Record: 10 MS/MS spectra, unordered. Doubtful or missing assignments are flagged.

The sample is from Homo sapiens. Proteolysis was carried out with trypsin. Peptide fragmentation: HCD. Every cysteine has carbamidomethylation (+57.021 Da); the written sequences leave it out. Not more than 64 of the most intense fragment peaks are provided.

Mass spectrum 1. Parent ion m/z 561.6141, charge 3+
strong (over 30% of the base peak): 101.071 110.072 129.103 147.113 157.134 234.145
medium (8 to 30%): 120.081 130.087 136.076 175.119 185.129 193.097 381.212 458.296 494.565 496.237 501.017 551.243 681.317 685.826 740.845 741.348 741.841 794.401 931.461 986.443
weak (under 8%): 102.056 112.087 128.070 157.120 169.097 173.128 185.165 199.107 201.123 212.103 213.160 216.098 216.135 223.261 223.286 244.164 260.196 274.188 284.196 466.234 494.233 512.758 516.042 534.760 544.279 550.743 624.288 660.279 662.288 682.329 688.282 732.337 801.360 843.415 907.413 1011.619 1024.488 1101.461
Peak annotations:
101.071,imm. Q
110.072,imm. H
120.081,imm. F
129.103,y1-H2O
130.087,y1-NH3
147.113,y1
157.134,a2
185.129,b2
216.098,internal GGT
216.135,y2-H2O
234.145,y2
381.212,y3
466.234,y8++
496.237,y4
534.760,y9++
624.288,y5
681.317,y6
685.826,y13++
740.845,y14-H2O++
741.348,y14-NH3++
794.401,y7
931.461,y8
Ranked matches:
* AIQGGTSHHLGQN(+0.98)FSK [98%]
Calculated mass: 1681.8172 Da
Bond coverage: 11 of 15
Order taken from the database: A1-I2, G4-S7

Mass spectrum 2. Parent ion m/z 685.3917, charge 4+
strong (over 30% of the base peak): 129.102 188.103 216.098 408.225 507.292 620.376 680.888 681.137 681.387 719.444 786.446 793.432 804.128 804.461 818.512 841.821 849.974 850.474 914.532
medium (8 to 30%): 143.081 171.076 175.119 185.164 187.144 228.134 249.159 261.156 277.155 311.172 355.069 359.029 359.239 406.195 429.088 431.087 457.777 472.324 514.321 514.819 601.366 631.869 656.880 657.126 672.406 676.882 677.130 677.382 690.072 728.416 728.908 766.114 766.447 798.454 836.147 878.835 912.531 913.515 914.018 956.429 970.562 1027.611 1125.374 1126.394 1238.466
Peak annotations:
175.119,y1
188.103,a2
216.098,b2
228.134,internal LN
311.172,b3-H2O
359.239,y3
457.777,y8++
472.324,y4
514.321,y9++
514.819,y9++ isotope
601.366,y5
656.880,y23++++
657.126,y23++++ isotope
672.406,y6
680.888,precursor-H2O++++
681.137,precursor-NH3++++
681.387,precursor-NH3++++ isotope
690.072,y18+++
728.416,y19+++
728.908,y13++
766.114,y20+++
766.447,y20+++ isotope
786.446,y7
793.432,y14++
804.128,y21+++
804.461,y21+++ isotope
841.821,y22+++
849.974,y15++
850.474,y15++ isotope
913.515,precursor+++
914.018,y16++
914.532,y8
970.562,y17++
1027.611,y9
Ranked matches:
* NTLNIDKLKIETAQELKNAEIALR [99%]
Calculated mass: 2737.5338 Da
Bond coverage: 19 of 23
Order taken from the database: T12-E15, A22-L23

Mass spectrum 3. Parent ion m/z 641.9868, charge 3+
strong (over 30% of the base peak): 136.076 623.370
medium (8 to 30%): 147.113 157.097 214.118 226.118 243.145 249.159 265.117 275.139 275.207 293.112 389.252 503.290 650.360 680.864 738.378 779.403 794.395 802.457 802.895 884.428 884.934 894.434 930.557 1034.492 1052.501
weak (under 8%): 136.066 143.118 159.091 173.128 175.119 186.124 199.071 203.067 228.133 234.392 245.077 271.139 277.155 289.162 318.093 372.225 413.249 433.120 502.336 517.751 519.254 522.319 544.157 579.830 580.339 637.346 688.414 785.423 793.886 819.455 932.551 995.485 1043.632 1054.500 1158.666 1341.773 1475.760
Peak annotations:
136.076,imm. Y
147.113,y1
157.097,b1
159.091,imm. W
203.067,internal DS
228.133,internal IN
243.145,internal KN
245.077,internal ED
265.117,internal YE-CO
275.207,y2
293.112,internal YE
318.093,internal DSD
372.225,y3-NH3
389.252,y3
433.120,internal DSDD
502.336,y4
522.319,y8++
579.830,y9++
637.346,y10++
680.864,y11++
688.414,y5
738.378,y12++
785.423,y6-NH3
793.886,y13-H2O++
794.395,y13-NH3++
802.457,y6
802.895,y13++
884.428,y14++
884.934,y14++ isotope
930.557,y7
1043.632,y8
1158.666,y9
1475.760,y12
Ranked matches:
* (+43.01)-LYEDSDDLKNWINKK [99%]
Calculated mass: 1922.9374 Da
Bond coverage: 14 of 14
Order taken from the database: none

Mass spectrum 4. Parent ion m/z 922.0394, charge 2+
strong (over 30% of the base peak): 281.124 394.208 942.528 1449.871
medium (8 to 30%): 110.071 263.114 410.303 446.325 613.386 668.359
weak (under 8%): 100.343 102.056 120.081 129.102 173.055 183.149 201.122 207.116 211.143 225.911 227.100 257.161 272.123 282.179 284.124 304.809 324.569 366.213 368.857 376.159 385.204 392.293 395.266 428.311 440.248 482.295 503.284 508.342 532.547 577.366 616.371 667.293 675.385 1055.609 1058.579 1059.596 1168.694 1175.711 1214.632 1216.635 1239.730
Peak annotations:
110.071,imm. H
129.102,y1-H2O
183.149,internal LP-CO
211.143,internal LP
257.161,y2-H2O
263.114,b2-H2O
281.124,b2
366.213,a3
394.208,b3
395.266,internal LPLA
440.248,internal LPQT
503.284,y4
616.371,y5
668.359,internal PQTLLD
675.385,b6
942.528,y8
1055.609,y9
1168.694,y10
1239.730,y11
1449.871,y13
Ranked matches:
* (+42.01)-THLPLALLPQTLLDQK [99%]
Calculated mass: 1842.0615 Da
Bond coverage: 8 of 15
Order taken from the database: T1-H2, P4-L5, P9-T11, L13-K16

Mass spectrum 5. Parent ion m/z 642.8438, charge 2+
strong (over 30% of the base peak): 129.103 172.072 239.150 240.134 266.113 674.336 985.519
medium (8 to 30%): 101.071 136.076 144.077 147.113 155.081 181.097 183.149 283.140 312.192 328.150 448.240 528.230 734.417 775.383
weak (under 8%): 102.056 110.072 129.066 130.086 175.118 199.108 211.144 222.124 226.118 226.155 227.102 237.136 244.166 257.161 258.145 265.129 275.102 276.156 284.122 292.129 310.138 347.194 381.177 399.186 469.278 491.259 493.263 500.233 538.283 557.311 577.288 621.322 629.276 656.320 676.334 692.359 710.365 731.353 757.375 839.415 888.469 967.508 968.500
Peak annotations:
101.071,imm. Q
102.056,imm. E
129.103,y1-H2O
130.086,y1-NH3
144.077,a1
147.113,y1
172.072,b1
258.145,y2-H2O
276.156,y2
283.140,b2-NH3
310.138,internal TPE-H2O
312.192,internal PIT
328.150,internal TPE
347.194,y3
399.186,internal PETA
448.240,y4
493.263,y9++
528.230,internal PETAE
538.283,internal PITPE
557.311,y10++
577.288,y5
656.320,y6-H2O
674.336,y6
757.375,y7-H2O
775.383,y7
888.469,y8
967.508,y9-H2O
968.500,y9-NH3
985.519,y9
Ranked matches:
* (+43.01)-QKPITPETAEK [99%]
Calculated mass: 1283.6721 Da
Bond coverage: 10 of 10
Order taken from the database: none

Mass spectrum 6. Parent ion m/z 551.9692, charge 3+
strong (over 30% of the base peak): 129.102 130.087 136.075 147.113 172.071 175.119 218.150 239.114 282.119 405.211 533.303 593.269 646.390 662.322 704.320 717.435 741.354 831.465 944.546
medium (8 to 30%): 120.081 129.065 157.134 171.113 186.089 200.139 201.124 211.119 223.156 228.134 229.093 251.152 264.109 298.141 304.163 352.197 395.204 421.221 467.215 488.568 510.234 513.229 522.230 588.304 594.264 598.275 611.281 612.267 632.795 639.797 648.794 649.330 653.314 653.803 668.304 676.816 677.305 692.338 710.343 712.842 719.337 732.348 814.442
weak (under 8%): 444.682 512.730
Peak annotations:
175.119,y1
264.109,b2-H2O
282.119,b2
304.163,y2
395.204,b3
405.211,y3
510.234,b4
533.303,y4
593.269,b5-H2O
611.281,b5
646.390,y5
692.338,b6-H2O
710.343,b6
717.435,y6
814.442,y7-NH3
831.465,y7
944.546,y8
Ranked matches:
* (+43.01)-THIDTVINALKTER [99%]
Calculated mass: 1652.8846 Da
Bond coverage: 12 of 13
Order taken from the database: T1-H2

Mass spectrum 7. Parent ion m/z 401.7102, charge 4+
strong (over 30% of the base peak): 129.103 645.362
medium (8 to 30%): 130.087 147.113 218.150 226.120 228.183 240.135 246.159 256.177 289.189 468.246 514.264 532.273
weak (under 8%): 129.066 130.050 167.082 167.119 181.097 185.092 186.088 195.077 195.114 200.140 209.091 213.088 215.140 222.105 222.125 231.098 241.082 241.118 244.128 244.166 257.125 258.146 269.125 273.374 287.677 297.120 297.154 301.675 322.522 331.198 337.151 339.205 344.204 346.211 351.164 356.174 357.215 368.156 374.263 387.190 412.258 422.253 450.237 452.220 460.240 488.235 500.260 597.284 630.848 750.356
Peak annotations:
129.103,y1-H2O
130.087,y1-NH3
147.113,y1
186.088,internal GGA
200.140,y2-H2O
218.150,y2
257.125,internal GGAA
289.189,y3
339.205,b3-H2O
346.211,y4
357.215,b3
488.235,internal KETQ(+0.98)
500.260,y10-H2O++
514.264,y6-H2O
532.273,y6
645.362,y7
Ranked matches:
* VKETQ(+0.98)EDKLEGGAAK [95%]
Calculated mass: 1602.8101 Da
Bond coverage: 7 of 14
Order taken from the database: V1-E3, T4-K8, E10-G11

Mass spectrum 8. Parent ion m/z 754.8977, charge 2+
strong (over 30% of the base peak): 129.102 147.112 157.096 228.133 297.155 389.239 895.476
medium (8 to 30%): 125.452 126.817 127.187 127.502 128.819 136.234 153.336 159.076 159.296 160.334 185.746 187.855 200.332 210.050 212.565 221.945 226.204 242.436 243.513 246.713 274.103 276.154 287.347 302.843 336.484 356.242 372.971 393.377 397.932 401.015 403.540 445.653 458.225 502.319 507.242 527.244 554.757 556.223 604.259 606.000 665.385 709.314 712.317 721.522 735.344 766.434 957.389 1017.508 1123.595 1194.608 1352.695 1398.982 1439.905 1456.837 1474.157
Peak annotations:
129.102,a1
147.112,y1
157.096,b1
159.076,internal AS
228.133,b2
274.103,internal SAD
276.154,y2
297.155,b3-H2O
389.239,y3
502.319,y4
507.242,internal IETY
665.385,y5
766.434,y6
895.476,y7
1123.595,y9
1194.608,y10
1352.695,y12
Ranked matches:
* (+43.01)-LASADIETYLLEK [99%]
Calculated mass: 1507.7770 Da
Bond coverage: 11 of 12
Order taken from the database: D5-I6

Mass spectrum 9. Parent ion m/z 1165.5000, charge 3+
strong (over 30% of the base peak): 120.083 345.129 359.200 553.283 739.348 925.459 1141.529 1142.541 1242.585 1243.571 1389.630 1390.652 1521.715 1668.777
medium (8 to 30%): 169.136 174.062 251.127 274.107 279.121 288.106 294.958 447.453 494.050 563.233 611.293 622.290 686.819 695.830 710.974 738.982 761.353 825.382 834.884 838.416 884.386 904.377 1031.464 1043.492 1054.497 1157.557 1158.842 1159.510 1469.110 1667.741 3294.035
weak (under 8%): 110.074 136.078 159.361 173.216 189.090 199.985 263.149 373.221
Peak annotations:
110.074,imm. H
120.083,imm. F
274.107,internal SEG
359.200,y3
553.283,y5
686.819,y13-NH3++
739.348,y7
825.382,y15-H2O++
838.416,y8
925.459,y9
1054.497,y10
1141.529,y11
1142.541,y11 isotope
1159.510,precursor-H2O+++
1242.585,y12
1389.630,y13
1667.741,y15
Ranked matches:
* (+43.01)-M(+15.99)NGPVDGLCDHSLSEGVFMFTSESVGEGHPDK [70%]
* (+43.01)-MNGPVDGLCDHSLSEGVFM(+15.99)FTSESVGEGHPDK [20%]

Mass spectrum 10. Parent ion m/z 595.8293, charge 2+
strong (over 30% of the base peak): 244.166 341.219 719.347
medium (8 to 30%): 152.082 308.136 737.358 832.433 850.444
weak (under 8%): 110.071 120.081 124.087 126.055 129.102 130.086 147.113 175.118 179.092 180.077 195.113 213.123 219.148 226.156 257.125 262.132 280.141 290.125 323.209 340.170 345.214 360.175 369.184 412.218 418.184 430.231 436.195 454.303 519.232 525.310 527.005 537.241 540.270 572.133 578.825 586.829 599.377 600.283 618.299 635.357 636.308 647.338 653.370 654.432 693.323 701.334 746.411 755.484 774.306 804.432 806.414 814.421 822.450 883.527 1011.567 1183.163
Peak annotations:
110.071,imm. H
129.102,y1-H2O
130.086,y1-NH3
147.113,y1
152.082,a1
180.077,b1
195.113,internal PP
226.156,y2-H2O
244.166,y2
257.125,internal QQ
280.141,a2
290.125,b2-H2O
308.136,b2
323.209,y3-H2O
341.219,y3
360.175,b6-H2O++
369.184,b6++
418.184,b3-H2O
430.231,internal QTVT
436.195,b3
454.303,y4
519.232,b4-H2O
537.241,b4
586.829,precursor-H2O++
618.299,b5-H2O
636.308,b5
719.347,b6-H2O
737.358,b6
822.450,a7
832.433,b7-H2O
850.444,b7
883.527,y8
Ranked matches:
* (+42.01)-HQQTVTIPPK [99%]
Calculated mass: 1189.6455 Da
Bond coverage: 9 of 9
Order taken from the database: none